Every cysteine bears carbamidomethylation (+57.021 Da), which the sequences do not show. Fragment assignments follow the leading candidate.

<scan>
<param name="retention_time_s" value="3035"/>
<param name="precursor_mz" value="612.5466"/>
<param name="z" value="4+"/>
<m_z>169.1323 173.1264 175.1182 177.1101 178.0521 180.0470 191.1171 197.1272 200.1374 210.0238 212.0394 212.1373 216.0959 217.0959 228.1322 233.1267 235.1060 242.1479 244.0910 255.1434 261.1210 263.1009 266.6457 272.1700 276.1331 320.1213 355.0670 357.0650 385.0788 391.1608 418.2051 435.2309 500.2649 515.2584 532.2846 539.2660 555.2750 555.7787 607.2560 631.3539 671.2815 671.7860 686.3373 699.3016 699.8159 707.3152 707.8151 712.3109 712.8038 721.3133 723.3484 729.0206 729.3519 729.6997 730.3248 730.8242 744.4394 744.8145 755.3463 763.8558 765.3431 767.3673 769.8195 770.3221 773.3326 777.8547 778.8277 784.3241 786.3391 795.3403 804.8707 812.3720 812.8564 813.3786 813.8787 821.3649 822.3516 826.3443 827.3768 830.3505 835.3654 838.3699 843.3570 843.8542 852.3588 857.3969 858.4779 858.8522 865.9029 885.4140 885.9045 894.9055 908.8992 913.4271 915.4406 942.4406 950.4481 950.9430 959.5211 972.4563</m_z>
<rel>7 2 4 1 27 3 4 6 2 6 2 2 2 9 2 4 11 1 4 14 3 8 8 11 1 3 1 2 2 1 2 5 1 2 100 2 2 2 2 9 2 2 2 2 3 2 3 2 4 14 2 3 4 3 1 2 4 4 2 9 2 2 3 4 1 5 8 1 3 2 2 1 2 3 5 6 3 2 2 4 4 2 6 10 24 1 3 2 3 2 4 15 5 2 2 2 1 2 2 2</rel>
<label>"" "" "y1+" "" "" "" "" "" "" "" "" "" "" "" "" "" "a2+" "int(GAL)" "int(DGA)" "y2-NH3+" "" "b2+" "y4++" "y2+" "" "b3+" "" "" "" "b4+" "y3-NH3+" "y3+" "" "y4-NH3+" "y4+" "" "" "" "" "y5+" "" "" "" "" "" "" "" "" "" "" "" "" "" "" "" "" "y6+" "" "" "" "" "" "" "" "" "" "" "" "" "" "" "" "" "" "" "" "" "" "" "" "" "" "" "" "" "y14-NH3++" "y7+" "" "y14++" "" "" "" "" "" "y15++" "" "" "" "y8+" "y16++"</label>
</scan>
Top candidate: FDGALNVDLTEFQTNLVPYPR and a potassium ion in place of a proton (+37.956 Da), position not fixed by the fragments
Estimated probability: 0.90
Observed mass: 2446.157 Da

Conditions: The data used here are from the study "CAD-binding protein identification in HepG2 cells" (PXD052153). Sample source (organism): Homo sapiens. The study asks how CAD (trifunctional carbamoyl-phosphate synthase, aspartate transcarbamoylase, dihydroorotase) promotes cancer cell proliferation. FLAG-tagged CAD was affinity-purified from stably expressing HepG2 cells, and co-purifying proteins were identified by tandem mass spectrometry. Conditions of this sample: strain: HepG2; material: cell lysate; genotype: stable expression of FLAG-tagged CAD; treatment: pull-down with bait FLAG-CAD; extract: anti-FLAG M2 affinity purification, on-bead tryptic digest. Digestion of the proteins employed trypsin. Acquisition: HCD on Q Exactive.